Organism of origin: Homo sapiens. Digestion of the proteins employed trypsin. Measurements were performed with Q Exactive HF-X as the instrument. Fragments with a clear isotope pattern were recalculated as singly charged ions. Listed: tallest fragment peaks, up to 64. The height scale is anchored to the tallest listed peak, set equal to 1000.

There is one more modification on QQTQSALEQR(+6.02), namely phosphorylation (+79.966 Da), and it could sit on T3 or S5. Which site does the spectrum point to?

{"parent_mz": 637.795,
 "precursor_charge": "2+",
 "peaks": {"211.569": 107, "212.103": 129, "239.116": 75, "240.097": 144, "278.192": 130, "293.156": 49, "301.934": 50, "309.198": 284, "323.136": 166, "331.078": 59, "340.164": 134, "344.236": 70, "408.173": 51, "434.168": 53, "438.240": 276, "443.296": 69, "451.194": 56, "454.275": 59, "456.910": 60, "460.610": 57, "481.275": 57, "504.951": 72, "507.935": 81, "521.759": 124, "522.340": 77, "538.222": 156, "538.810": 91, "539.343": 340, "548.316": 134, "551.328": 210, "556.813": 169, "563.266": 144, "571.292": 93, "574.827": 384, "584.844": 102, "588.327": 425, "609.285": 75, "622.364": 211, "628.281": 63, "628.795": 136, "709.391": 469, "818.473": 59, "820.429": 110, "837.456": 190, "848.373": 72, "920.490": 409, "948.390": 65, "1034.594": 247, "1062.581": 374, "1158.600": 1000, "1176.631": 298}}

The evidence from y_6 at 709.391 and y_7 at 837.456 fits T3 and not S5. The modification is on T3: QQT(+79.97)QSALEQR(+6.02).

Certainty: 99%
Interpreted peaks: b_2-18 at 239.116 | b_2-17 at 240.097 | y_2 at 309.198 | b_3-98 at 340.164 | y_3 at 438.240 | y_4 at 551.328 | y_5 at 622.364 | prec-18^2 at 628.795 | y_6 at 709.391 | y_7-17 at 820.429 | y_7 at 837.456 | y_8-98 at 920.490 | b_8-18 at 948.390